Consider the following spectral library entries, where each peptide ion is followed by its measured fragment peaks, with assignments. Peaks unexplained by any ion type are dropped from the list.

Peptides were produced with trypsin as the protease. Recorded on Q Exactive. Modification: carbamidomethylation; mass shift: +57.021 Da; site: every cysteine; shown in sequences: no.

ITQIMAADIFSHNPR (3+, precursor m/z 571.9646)
-----
(101.069; 898) (immonium Q)
(104.053; 588) (immonium M)
(110.072; 400) (immonium H)
(175.119; 312) (y1)
(187.145; 540) (a2)
(197.129; 535) (b2-18)
(215.139; 261) (b2)
(258.108; 313) (int AAD)
(272.171; 475) (y2)
(274.121; 129) (int MAA)
(305.656; 123) (y5^2)
(325.186; 375) (b3-18)
(343.198; 294) (b3)
(386.219; 550) (y3)
(389.148; 215) (int MAAD)
(523.272; 326) (y4)
(528.761; 138) (y9^2)
(564.283; 314) (y10^2)
(610.307; 905) (y5)
(757.376; 919) (y6)
(870.460; 778) (y7)
(985.478; 363) (y8)
(1056.520; 663) (y9)
(1127.553; 1000) (y10)
(1258.598; 164) (y11)
-----
Match confidence: 0.99

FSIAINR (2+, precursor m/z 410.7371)
-----
(112.087; 22) (immonium R-17)
(120.081; 1000) (immonium F)
(157.133; 62) (int IA-28)
(173.128; 219) (int SI-28)
(175.118; 148) (y1)
(183.113; 22) (int SI-18)
(185.128; 49) (int IA)
(201.122; 82) (int SI)
(207.113; 210) (a2)
(217.097; 26) (b2-18)
(235.107; 64) (b2)
(272.135; 109) (y2-17)
(272.161; 39) (int SIA)
(289.162; 38) (y2)
(385.219; 19) (y3-17)
(402.245; 137) (y3)
(456.256; 31) (y4-17)
(473.281; 471) (y4)
(586.364; 302) (y5)
(655.384; 20) (y6-18)
(673.398; 329) (y6)
-----
Match confidence: 0.99

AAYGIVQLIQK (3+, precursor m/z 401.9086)
-----
(84.044; 217) (immonium Q-17)
(84.081; 196) (immonium K-17)
(86.097; 1000) (immonium L/I)
(101.071; 190) (immonium Q)
(115.087; 167) (a2)
(129.102; 190) (y1-18)
(130.087; 69) (y1-17)
(136.076; 428) (immonium Y)
(143.082; 70) (b2)
(147.113; 152) (y1)
(221.092; 60) (int YG)
(242.150; 125) (int QL)
(257.162; 157) (y2-18)
(258.145; 283) (y2-17)
(275.172; 179) (y2)
(334.177; 79) (int YGI)
(355.236; 48) (int QLI)
(363.166; 313) (b4)
(388.256; 66) (y3)
(448.257; 63) (a5)
(476.250; 95) (b5)
(501.341; 175) (y4)
(612.372; 144) (y5-17)
(629.399; 101) (y5)
-----
Match confidence: 0.99

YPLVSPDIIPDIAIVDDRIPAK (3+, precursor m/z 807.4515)
-----
(129.102; 685) (y1-18)
(130.086; 248) (y1-17)
(136.076; 468) (immonium Y)
(147.113; 363) (y1)
(233.128; 190) (a2)
(261.123; 352) (b2)
(298.176; 169) (y3-17)
(310.211; 159) (int PLV)
(315.201; 130) (y3)
(326.170; 650) (int PDI)
(374.205; 205) (b3)
(397.206; 106) (int PDIA)
(413.202; 231) (int SPDI)
(439.252; 97) (int PDII)
(445.279; 93) (a4)
(473.275; 91) (b4)
(560.305; 100) (b5)
(584.389; 195) (y5)
(699.414; 307) (y6)
(772.384; 112) (b7)
(814.438; 212) (y7)
(885.461; 165) (b8)
(913.510; 330) (y8)
(998.559; 228) (b9)
(1026.590; 184) (y9)
(1097.640; 259) (y10)
(1210.677; 252) (parent^2)
(1422.785; 1000) (y13)
-----
Match confidence: 0.99